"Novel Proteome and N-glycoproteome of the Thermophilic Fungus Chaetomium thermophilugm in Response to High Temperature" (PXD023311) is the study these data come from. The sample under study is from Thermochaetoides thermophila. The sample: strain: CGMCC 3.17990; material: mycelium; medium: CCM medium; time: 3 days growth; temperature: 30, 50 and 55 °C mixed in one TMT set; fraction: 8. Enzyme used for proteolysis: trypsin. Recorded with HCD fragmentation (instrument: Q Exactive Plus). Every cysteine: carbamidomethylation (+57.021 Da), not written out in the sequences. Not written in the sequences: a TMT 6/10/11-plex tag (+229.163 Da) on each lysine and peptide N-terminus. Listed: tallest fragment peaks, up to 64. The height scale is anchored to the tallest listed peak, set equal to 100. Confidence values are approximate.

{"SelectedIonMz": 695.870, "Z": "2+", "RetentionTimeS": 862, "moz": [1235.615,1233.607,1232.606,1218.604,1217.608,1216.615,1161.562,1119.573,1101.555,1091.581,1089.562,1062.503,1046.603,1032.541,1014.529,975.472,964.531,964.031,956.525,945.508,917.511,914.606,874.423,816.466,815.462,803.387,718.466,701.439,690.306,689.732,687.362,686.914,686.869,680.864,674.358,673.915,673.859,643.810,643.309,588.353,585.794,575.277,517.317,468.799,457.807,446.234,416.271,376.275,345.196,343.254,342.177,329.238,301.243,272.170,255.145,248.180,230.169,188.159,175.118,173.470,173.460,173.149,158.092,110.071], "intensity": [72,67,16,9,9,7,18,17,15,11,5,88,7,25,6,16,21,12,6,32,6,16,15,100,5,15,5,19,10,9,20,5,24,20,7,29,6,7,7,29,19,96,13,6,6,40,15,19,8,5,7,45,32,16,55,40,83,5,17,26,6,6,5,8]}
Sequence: VSTALDESSPR
Est. probability: 0.99
Modifications: only the fixed ones | Share of listed intensity explained: 63% | Bonds covered: 10 of 10 | Source protein: Ubiquitin interaction domain-containing protein (CTHT_0028720, G0S7T2) | Protein positions: 896-906 | Species: Chaetomium thermophilum | Measured neutral mass: 1389.725 Da | Residues the ladder does not order: none
Peaks accounted for: {"158.09": "y(1)-NH3", "175.12": "y(1)", "230.17": "whole tag", "255.15": "y(2)-NH3", "272.17": "y(2)", "301.24": "a(1)", "329.24": "b(1)", "342.18": "y(3)-NH3", "416.27": "b(2)", "446.23": "y(4)", "517.32": "b(3)", "575.28": "y(5)", "588.35": "b(4)", "686.87": "parent-H2O(2+)", "687.36": "parent-NH3(2+)", "690.31": "y(6)", "701.44": "b(5)", "803.39": "y(7)", "816.47": "b(6)", "874.42": "y(8)", "917.51": "a(7)", "945.51": "b(7)", "975.47": "y(9)", "1014.53": "b(8)-H2O", "1032.54": "b(8)", "1062.50": "y(10)", "1091.58": "a(9)", "1101.56": "b(9)-H2O", "1119.57": "b(9)", "1216.62": "b(10)"}